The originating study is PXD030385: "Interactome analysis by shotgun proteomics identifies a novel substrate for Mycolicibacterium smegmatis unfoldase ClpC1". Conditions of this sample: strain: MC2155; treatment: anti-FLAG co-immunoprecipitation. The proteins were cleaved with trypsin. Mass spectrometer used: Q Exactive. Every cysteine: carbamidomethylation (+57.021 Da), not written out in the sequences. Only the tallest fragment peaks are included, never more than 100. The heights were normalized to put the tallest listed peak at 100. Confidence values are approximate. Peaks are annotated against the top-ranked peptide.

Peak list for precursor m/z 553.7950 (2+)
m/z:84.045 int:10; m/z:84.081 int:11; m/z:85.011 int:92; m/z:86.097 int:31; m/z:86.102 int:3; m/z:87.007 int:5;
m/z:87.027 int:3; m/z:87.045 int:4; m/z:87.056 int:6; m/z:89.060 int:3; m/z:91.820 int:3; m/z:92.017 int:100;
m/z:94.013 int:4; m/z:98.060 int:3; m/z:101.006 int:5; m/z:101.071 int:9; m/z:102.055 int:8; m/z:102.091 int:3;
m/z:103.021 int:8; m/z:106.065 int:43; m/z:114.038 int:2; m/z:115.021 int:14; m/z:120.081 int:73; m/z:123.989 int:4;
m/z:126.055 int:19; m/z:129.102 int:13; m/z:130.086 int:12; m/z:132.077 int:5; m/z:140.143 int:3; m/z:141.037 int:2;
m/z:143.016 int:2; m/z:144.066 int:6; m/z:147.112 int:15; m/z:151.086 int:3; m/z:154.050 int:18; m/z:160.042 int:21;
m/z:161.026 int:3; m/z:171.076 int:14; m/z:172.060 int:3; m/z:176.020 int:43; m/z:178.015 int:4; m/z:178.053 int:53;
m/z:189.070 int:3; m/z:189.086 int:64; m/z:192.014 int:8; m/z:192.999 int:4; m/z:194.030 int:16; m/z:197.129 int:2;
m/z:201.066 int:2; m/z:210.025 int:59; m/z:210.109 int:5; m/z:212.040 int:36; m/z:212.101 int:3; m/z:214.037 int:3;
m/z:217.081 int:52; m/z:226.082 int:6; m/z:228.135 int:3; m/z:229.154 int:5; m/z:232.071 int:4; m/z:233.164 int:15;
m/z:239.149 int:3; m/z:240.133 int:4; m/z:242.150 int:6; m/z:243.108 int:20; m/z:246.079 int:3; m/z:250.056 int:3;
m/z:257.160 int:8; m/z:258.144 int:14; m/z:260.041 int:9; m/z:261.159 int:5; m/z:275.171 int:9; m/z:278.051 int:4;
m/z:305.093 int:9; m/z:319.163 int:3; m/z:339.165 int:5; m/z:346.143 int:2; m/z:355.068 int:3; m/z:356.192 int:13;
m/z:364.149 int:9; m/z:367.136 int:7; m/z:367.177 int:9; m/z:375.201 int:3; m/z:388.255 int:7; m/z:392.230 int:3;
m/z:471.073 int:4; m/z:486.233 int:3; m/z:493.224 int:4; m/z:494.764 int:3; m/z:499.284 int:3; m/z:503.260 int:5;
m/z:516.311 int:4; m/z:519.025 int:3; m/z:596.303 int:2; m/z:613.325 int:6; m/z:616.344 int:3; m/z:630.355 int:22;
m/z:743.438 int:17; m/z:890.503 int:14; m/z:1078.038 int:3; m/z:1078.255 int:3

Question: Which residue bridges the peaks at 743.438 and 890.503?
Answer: It works out to 147.065, which fits phenylalanine (F) (residue mass 147.068).

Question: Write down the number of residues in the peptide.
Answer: Residue count: 9.

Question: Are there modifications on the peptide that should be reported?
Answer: Nope.

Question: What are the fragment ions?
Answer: immonium F (120.081); a2 (189.086); b2 (217.081); immonium L/I (86.097); y5 (630.355); y6 (743.438); y1 (147.112); y2-17 (258.144); y7 (890.503); internal LNQ (356.192); y1-18 (129.102); y1-17 (130.086); immonium K-17 (84.081); immonium E-18 (84.045); immonium Q (101.071); y2 (275.171); b3 (364.149); immonium E (102.055); y2-18 (257.160); y3 (388.255); y5-17 (613.325); immonium N (87.056); internal FLNQ (503.260); y4 (516.311); y4-17 (499.284); internal FLN (375.201)

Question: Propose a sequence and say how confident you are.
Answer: SEFLNQLQK - 99%